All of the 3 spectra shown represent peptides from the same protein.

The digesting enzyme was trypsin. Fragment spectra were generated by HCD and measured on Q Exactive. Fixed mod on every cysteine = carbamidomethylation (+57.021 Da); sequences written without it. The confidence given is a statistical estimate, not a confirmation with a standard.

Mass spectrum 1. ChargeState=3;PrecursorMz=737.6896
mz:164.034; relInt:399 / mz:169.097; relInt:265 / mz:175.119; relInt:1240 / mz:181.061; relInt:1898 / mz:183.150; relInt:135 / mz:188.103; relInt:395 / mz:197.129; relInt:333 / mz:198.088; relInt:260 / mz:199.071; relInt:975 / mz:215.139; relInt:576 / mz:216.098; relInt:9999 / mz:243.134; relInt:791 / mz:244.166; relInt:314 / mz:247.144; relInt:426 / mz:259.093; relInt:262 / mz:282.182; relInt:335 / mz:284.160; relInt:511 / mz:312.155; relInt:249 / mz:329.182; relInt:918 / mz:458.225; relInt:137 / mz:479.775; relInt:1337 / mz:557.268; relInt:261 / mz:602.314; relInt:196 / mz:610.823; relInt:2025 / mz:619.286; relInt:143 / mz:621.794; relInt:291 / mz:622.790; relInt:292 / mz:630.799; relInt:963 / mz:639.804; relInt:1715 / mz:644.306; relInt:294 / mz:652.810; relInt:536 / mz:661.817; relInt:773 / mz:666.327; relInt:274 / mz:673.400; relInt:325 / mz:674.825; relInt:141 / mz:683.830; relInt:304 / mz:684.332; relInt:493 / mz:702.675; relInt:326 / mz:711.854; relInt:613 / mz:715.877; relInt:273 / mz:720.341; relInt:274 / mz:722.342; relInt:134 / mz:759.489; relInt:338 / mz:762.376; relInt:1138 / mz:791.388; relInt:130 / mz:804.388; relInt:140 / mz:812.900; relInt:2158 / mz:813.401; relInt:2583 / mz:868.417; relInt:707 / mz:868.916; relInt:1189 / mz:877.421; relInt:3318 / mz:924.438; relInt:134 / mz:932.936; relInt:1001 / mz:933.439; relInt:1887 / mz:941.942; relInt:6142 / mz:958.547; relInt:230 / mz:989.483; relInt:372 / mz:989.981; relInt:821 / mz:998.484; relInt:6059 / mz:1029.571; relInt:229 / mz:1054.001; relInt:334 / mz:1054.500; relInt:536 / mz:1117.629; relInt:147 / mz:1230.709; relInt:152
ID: SQIEETTSDFDREKLQER
Reliability: firm
Peaks accounted for:
216.098 b2
941.942 y15++
998.484 y16++
877.421 y14++
813.401 y13++ iso1
812.900 y13++
610.823 y9++
933.439 y15-H2O++ iso1
479.775 y7++
175.119 y1
868.916 y14-NH3++
762.376 y12++
932.936 y15-H2O++
199.071 b2-NH3
329.182 b3
989.981 y16-H2O++ iso1
243.134 int(IE)
868.417 y14-H2O++
711.854 y11++
215.139 int(IE-CO)
1054.500 y17-NH3++ iso1
188.103 a2
989.483 y16-H2O++
1054.001 y17-NH3++
673.400 y5
259.093 int(EE)
198.088 b2-H2O
312.155 b3-NH3
958.547 y7
602.314 y9-NH3++
804.388 y13-NH3++
458.225 b4

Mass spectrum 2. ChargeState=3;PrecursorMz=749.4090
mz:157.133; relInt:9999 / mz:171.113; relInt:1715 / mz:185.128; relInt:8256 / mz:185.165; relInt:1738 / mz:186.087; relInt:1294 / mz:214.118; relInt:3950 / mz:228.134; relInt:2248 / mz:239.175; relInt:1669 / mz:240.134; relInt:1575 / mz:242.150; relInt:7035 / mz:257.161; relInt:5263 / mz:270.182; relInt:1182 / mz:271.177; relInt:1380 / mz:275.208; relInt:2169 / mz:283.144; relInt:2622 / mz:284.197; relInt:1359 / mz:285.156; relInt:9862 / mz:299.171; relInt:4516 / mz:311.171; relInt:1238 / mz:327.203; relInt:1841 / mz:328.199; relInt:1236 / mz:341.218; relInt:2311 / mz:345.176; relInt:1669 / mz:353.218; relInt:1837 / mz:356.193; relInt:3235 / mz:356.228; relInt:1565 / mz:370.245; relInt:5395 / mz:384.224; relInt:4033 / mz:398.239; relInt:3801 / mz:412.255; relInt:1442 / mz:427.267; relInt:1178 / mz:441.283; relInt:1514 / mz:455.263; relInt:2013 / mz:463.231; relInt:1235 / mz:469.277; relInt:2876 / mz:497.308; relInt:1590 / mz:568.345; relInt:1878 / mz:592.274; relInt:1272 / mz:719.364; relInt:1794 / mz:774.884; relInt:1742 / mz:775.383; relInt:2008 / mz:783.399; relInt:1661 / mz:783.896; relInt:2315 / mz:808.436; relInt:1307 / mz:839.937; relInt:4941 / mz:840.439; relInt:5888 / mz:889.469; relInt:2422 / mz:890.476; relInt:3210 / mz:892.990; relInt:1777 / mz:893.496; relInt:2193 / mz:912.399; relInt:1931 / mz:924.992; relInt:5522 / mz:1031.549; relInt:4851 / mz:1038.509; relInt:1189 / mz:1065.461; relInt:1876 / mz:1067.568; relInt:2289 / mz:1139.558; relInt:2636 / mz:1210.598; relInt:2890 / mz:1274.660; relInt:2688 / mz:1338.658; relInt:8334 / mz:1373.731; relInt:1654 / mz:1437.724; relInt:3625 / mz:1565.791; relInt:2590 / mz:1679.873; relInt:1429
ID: LAGGVAVIQVGAATETEM[Oxidation]KEKK
Reliability: firm
Peaks accounted for:
157.133 a2
285.156 int(QVG)
1338.658 y12
185.128 b2
242.150 b3
840.439 y15++ iso1
924.992 y17++
370.245 a5
839.937 y15++
1031.549 y20++
299.171 b4
214.118 int(GGV)
398.239 b5
1437.724 y13
356.193 int(QVGA)
1210.598 y10
469.277 b6
1274.660 y12-CH4SO
1139.558 y9
1565.791 y14
889.469 y16++
783.896 y14++ iso1
341.218 int(VIQ)
228.134 int(QV)
893.496 y17-CH4SO++ iso1
275.208 y2
775.383 y14-NH3++ iso1
568.345 b7
327.203 int(GVAV)
719.364 y13++
892.990 y17-CH4SO++
774.884 y14-NH3++
171.113 int(VA)
783.399 y14++
1373.731 y13-CH4SO
441.283 a6
412.255 int(AVIQ)
271.177 a4
284.197 int(AVI)
186.087 int(AGG)
1038.509 y8
270.182 int(VAV)

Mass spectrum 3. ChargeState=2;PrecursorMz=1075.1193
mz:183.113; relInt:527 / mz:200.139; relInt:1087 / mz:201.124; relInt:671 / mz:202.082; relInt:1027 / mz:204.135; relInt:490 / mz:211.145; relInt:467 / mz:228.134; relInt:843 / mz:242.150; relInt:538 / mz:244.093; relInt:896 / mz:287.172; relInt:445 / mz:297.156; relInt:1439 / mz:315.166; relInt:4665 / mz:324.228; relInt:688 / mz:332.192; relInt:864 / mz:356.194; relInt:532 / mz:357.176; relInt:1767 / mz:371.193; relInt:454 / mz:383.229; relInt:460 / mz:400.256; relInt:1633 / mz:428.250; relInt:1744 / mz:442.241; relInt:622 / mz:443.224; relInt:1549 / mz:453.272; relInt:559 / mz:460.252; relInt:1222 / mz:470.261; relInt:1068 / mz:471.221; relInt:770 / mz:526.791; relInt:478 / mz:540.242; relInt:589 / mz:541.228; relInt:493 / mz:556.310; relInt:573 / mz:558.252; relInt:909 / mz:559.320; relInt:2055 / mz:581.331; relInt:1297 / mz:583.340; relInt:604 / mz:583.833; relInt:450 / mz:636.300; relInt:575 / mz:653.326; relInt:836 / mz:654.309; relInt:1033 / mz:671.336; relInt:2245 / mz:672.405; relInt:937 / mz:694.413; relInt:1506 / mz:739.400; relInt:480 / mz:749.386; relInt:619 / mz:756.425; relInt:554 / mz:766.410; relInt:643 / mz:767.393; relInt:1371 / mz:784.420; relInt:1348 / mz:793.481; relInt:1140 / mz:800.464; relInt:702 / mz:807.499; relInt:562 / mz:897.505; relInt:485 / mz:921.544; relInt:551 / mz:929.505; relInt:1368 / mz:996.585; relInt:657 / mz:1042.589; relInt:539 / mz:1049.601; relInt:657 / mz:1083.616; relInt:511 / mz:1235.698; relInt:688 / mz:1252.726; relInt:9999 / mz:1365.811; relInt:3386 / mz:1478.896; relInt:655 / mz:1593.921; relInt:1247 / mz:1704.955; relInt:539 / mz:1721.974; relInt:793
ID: ISNIQDILPLLEQIVQQGK
Reliability: firm
Peaks accounted for:
1252.726 y11
315.166 b3
1365.811 y12
671.336 b6
559.320 y5
357.176 int(IQD)
428.250 b4
400.256 a4
443.224 y4-NH3
694.413 int(PLLEQI)
297.156 b3-H2O
767.393 b7-NH3
929.505 y8
784.420 b7
581.331 int(PLLEQ)
1593.921 y14
460.252 y4
200.139 int(NI-CO)
470.261 int(IQDI)
654.309 b6-NH3
202.082 int(SN)
672.405 y6
244.093 int(QD)
332.192 y3
228.134 int(NI)
653.326 b6-H2O
1721.974 y15
471.221 int(NIQD)
800.464 y7
324.228 int(ILP)
1235.698 y11-NH3
201.124 b2
1478.896 y13
766.410 b7-H2O
442.241 y4-H2O
556.310 b5
453.272 int(PLLE)
756.425 a7
1042.589 y9
1704.955 y15-NH3
242.150 int(IQ)
356.194 int(NIQ)
183.113 b2-H2O
204.135 y2
897.505 b8
211.145 int(LP)
371.193 int(LEQ)
287.172 a3

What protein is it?
Chaperonin GroEL (groEL, P48212, Acetivibrio thermocellus).

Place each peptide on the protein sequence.
ISNIQDILPLLEQIVQQGK (225-243), SQIEETTSDFDREKLQER (349-366), LAGGVAVIQVGAATETEMKEKK (370-391).

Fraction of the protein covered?
The peptides include 59 of the 541 residues of the protein (11%).